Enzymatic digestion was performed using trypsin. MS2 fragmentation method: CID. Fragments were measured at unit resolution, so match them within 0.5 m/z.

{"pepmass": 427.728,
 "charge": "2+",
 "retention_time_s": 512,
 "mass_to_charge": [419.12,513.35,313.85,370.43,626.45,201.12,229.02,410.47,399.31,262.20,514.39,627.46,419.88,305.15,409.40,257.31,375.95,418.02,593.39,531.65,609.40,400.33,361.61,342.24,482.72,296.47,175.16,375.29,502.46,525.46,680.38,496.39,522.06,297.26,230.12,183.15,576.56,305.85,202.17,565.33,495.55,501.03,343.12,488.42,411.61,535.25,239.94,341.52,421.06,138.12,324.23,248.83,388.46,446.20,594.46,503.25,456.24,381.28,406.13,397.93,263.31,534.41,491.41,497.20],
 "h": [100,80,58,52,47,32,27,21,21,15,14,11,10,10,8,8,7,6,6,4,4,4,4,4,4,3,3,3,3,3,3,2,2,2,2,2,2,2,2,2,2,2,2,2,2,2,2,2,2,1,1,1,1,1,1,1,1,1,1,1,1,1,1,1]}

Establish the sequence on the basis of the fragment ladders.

The precursor ion (m/z 427.728, charge 2+) has a neutral mass of 853.441 Da.

Starting from water plus a proton (19.018), the y series reads from the C-terminus:
y1 175.16: +156.14 = R
y2 262.20: +87.04 = S
y3 399.31: +137.11 = H
y4 513.35: +114.04 = N
y5 626.45: +113.10 = L/I
From the final y ion to the whole peptide (MH+): 228.00 = possibly D + L/I, or E + V, or M + P, or N + N (order not shown)

b ladder as read from the N-terminus, with a proton (1.007) as the base:
b2 229.02: +228.01 = possibly D + L/I, or E + V, or M + P, or N + N (order not shown)
b3 342.24: +113.22 = L/I
b5 593.39: +251.15 = possibly H + N (order not shown)
b6 680.38: +86.99 = S
Remaining mass between the last b ion and MH+ - H2O: 156.06 = R

What the steps support is <228.01>LNHSR; they leave the rest open. L = Leu or Ile.

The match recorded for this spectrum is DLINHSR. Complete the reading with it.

DL accounts for the 228.01 gap (calc. 228.111).
Its calculated mass is 853.441 Da, and the precursor gives 853.441.

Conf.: 0.99
Explained peaks: {"y1": 175.16, "a2": 201.12, "b2": 229.02, "y4²⁺": 257.31, "y2": 262.20, "y5²⁺": 313.85, "b3": 342.24, "y6²⁺": 370.43, "y3": 399.31, "y3+i": 400.33, "p-H2O²⁺": 419.12, "y4-NH3": 496.39, "y4": 513.35, "y4+i": 514.39, "b5": 593.39, "b5+i": 594.46, "y5-NH3": 609.40, "y5": 626.45, "y5+i": 627.46, "b6": 680.38}